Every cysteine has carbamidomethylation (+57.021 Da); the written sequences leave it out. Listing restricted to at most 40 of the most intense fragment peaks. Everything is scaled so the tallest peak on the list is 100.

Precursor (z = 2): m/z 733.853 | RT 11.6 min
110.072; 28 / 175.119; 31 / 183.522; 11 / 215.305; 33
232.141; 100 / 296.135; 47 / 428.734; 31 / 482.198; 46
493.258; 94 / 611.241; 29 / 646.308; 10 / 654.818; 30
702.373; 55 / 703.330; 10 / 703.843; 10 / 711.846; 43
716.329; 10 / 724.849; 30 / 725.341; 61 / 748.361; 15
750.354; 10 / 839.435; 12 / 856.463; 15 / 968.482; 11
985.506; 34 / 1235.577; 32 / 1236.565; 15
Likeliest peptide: TGHADEPERLEGR (0.99)
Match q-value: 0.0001; From protein: NADH:ubiquinone reductase (non-electrogenic) (ndh, Q0RQ99); Species: Frankia alni; Measured neutral mass: 1465.691 Da
Ions assigned:
* 175.119 = y1
* 232.141 = y2
* 856.463 = y7
* 428.734 = y7++
* 985.506 = y8
* 493.258 = y8++
* 654.818 = y11++
* 296.135 = b3
* 482.198 = b5
* 611.241 = b6
* 839.435 = y7-NH3
* 968.482 = y8-NH3
* 646.308 = y11-NH3++
* 724.849 = p-H2O++
* 725.341 = p-NH3++
* 110.072 = imm H

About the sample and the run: Sample: Frankia alni ACN14a. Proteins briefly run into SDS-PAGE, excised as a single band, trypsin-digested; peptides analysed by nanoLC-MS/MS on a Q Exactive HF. The protein sample was treated with trypsin for digestion.